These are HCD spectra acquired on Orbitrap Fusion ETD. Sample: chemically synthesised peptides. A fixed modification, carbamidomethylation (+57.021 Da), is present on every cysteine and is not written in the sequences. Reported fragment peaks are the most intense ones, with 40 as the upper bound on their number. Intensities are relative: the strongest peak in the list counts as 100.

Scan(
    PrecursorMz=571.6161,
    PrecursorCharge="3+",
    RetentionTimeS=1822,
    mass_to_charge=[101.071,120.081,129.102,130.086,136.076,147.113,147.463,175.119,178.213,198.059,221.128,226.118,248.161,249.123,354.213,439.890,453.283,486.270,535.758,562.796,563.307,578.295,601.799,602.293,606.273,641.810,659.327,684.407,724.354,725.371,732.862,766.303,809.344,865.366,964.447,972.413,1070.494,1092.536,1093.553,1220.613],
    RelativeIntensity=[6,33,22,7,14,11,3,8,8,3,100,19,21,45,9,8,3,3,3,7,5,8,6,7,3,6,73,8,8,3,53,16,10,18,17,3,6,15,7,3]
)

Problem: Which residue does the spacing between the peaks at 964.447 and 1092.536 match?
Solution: The separation is 128.089, consistent with lysine (K) at residue mass 128.095.

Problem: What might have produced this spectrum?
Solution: TFFPQKVVCENDTK
Chance of being right: 0.99

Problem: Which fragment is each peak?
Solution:
Q immonium 101.07
F immonium 120.08
y1-H2O 129.10
y1-NH3 130.09
y1 147.11
a2 221.13
internal PQ 226.12
y2 248.16
b2 249.12
internal PQK 354.21
y11^3+ 439.89
internal PQKV 453.28
y10-H2O^2+ 601.80
y10-NH3^2+ 602.29
y5 606.27
y11^2+ 659.33
y12^2+ 732.86
y6 766.30
y7 865.37
y8 964.45
y9 1092.54
y9 iso1 1093.55